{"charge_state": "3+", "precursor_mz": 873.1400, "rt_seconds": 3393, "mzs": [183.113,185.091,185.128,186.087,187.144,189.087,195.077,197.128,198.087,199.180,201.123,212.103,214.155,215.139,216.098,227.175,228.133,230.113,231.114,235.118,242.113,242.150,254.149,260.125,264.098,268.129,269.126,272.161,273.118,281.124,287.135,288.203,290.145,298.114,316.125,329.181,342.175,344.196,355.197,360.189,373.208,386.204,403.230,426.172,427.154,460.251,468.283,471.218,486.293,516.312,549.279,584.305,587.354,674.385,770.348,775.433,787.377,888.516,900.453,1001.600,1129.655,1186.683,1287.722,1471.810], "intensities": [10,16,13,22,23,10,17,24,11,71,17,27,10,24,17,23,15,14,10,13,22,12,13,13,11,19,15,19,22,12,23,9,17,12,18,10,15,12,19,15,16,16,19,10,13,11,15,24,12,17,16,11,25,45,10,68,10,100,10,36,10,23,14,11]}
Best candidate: IIGGNSQFTINPSTGQIITSALLDR selected as M+1
Assignment confidence: good
Modifications: none; Formula: C114H190N32O38; Explained intensity: 77%; Cleavages seen: 13 of 24; From protein: Protocadherin Fat 4 (FAT4, Q6V0I7); Stretches of unproven order: G3-N11, P12-S13, D24-R25
Matched peaks: 888.52 y8; 199.18 a2; 775.43 y7; 674.39 y6; 1001.60 y9; 212.10 internal NP; 587.35 y5; 471.22 internal PSTGQ; 215.14 internal TI; 197.13 internal TI-H2O; 227.18 b2; 287.14 internal TGQ; 187.14 internal TI-CO; 1186.68 y11; 242.11 internal TSA-H2O; 186.09 internal GQ; 273.12 y2-NH3; 272.16 internal SAL; 403.23 y3; 316.13 internal GGNS; 216.10 internal SQ; 516.31 y4; 290.15 y2; 386.20 y3-NH3; 185.09 internal PS; 373.21 internal ITSA; 228.13 internal IN; 269.13 internal TGQ-H2O; 342.18 internal IGGN; 1287.72 y12; 260.13 internal TSA; 185.13 internal AL; 254.15 internal SAL-H2O; 242.15 internal QI; 198.09 internal SQ-H2O; 1471.81 y14; 584.31 internal PSTGQI; 329.18 y6-NH3++; 214.16 internal QI-CO; 189.09 internal ST; 1129.66 y10; 900.45 b9-H2O

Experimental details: Sample: Homo sapiens. The sample: material: urinary exosomes. Proteolytic enzyme: trypsin. Fragmentation = HCD.